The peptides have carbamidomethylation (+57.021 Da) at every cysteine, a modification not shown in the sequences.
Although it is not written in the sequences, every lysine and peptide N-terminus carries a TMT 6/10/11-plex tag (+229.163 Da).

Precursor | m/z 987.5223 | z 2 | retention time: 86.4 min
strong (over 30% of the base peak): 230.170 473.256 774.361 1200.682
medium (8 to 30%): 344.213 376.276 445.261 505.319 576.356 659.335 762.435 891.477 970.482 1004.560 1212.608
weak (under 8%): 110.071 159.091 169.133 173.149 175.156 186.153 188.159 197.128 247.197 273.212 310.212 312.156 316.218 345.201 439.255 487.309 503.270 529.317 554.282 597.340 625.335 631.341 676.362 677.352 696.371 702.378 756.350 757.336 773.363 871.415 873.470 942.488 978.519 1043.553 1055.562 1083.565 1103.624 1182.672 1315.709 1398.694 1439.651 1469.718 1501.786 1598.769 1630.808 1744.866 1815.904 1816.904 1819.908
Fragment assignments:
- 774.36: b4
- 1200.68: y8
- 230.17: cleaved tag
- 473.26: b2
- 376.28: y1
- 762.44: y4
- 576.36: y3
- 505.32: y2
- 344.21: b1
- 891.48: y5
- 970.48: b6
- 445.26: a2
- 659.34: b3
- 1004.56: y6
- 1212.61: b8
- 1083.57: b7
- 631.34: a3
- 942.49: a6
- 1315.71: y9
- 871.42: b5
- 757.34: b4-NH3
- 316.22: a1
- 197.13: PV internal
- 439.26: PVIE internal
- 1501.79: y10
- 873.47: y5-H2O
- 756.35: b4-H2O
- 978.52: p-H2O(2+)
- 312.16: DPV internal
- 696.37: PVIEWA internal
- 169.13: PV-CO internal
- 159.09: imm(W)
- 310.21: PVI internal
- 1598.77: b11
- 1398.69: b9
- 1103.62: y7
- 1469.72: b10
- 1182.67: y8-H2O
- 625.34: PVIEW internal
- 487.31: y2-H2O
Candidates, best first:
1) NEWDPVIEWAEK	0.99
Monoisotopic mass: 1973.0300 Da
Backbone bonds with an ion: 11 of 11
Protein's organism: Mus musculus
Residues the ladder does not order: none

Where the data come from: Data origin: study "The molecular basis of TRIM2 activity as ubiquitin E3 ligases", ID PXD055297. The study's record names Homo sapiens and Mus musculus. Sample details: method: TMT isobaric labelling, high pH reversed-phase fractionation, nanoLC-MS/MS DDA; fraction: fraction 10. Proteins were digested with trypsin. For these spectra the fragmentation method was HCD.